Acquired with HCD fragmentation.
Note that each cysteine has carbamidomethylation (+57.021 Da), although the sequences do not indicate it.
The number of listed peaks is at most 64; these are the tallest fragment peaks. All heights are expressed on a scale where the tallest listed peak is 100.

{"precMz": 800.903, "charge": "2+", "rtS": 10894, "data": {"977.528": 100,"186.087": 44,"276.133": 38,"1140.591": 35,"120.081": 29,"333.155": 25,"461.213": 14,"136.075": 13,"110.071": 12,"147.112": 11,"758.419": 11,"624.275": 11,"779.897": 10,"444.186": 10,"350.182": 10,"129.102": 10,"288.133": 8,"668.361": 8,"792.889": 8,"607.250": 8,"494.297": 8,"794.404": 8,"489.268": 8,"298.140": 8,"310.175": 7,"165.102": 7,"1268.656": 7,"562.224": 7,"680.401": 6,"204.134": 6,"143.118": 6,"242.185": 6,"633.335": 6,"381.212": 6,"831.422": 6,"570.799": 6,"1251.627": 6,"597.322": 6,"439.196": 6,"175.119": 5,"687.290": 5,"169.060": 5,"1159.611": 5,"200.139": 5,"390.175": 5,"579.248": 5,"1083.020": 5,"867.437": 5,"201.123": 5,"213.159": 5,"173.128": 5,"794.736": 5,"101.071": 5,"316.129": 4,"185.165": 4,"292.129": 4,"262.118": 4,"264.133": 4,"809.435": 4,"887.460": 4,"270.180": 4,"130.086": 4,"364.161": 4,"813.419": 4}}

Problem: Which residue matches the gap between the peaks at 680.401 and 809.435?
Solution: Delta = 129.034; match: glutamate (E) (residue mass 129.043).

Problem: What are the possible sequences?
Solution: ANFQYPAESVLAYK [99%]

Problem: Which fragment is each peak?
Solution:
ion	m/z
y1	147.112
y2	310.175
y3	381.212
y4	494.297
y6	680.401
y7	809.435
y9	977.528
y9++	489.268
y10	1140.591
y10++	570.799
y11	1268.656
b2	186.087
b3	333.155
b4	461.213
b5	624.275
y1-H2O	129.102
y1-NH3	130.086
y11-NH3	1251.627
b2-NH3	169.060
b3-NH3	316.129
b4-NH3	444.186
b5-NH3	607.250
internal VL-CO	185.165
internal VL	213.159
internal NF	262.118
internal QY-CO	264.133
internal FQ	276.133
internal QY	292.129
internal PAE	298.140
internal NFQ	390.175
internal FQY	439.196
internal PAESVL	597.322
immonium Q	101.071
immonium F	120.081
immonium Y	136.075

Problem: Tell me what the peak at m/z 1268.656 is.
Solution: m/z 1268.656 is y11: the last 11 residues (QYPAESVLAYK), charge 1+.